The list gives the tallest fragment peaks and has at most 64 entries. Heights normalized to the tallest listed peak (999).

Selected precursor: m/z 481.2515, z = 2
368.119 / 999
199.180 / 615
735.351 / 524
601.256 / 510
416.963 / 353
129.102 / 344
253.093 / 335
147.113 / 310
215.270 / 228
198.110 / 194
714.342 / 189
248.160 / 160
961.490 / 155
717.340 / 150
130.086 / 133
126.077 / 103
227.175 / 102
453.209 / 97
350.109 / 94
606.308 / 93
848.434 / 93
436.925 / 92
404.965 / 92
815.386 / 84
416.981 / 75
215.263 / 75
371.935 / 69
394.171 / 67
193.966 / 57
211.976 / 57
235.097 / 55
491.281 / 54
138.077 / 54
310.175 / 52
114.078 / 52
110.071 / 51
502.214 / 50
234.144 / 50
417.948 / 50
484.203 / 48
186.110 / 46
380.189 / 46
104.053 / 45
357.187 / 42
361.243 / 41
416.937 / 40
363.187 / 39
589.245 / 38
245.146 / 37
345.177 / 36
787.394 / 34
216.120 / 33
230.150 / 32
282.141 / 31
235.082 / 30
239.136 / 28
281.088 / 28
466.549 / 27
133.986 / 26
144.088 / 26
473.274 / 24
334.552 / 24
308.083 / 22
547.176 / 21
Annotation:
  147.113 y1+ +K
  248.160 y2+ +T
  361.243 y3+ +I
  357.187 b3+ +RAE
  601.256 b5+ +ED
  714.342 b6+ +I
  815.386 b7+ +T
  129.102 y1-H2O+
  130.086 y1-NH3+
  230.150 y2-H2O+
  787.394 a7+
  961.490 prec+
Best candidate: RAEEDITK
Confidence in the match: 95%
Modifications: none | Elemental formula: C39H68N12O16 | Theoretical neutral mass: 960.4876 Da | Precursor mass error: +0.9 ppm | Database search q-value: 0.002 | From protein: Slr0869 protein (slr0869, P73765) | Taxon: Synechocystis sp. | Stretches of unproven order: R1-E3, E4-D5

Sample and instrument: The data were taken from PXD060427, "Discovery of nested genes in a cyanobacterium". The biological source of the sample is Synechocystis sp. PCC 6803. The study combined ribosome profiling and deep proteomics to identify nested genes in the cyanobacterium Synechocystis sp. PCC 6803. FLAG-tagged proteins, including nested-gene products and their host-gene products, with sfGFP-FLAG as control, were expressed from a rhamnose-inducible plasmid and subjected to anti-FLAG co-immunoprecipitation in triplicate. Sample conditions: strain: PCC 6803; material: cells; genotype: wild type with plasmid pVZ322S expressing Slr1079-3xFLAG; treatment: bait: Slr1079-3xFLAG; time: 24 h after rhamnose induction; medium: CD medium (high-density cultivation); extract: anti-FLAG co-immunoprecipitation eluate. Protease: trypsin. Instrument used: Q Exactive HF. Fragments with a clear isotope pattern were recalculated as singly charged ions.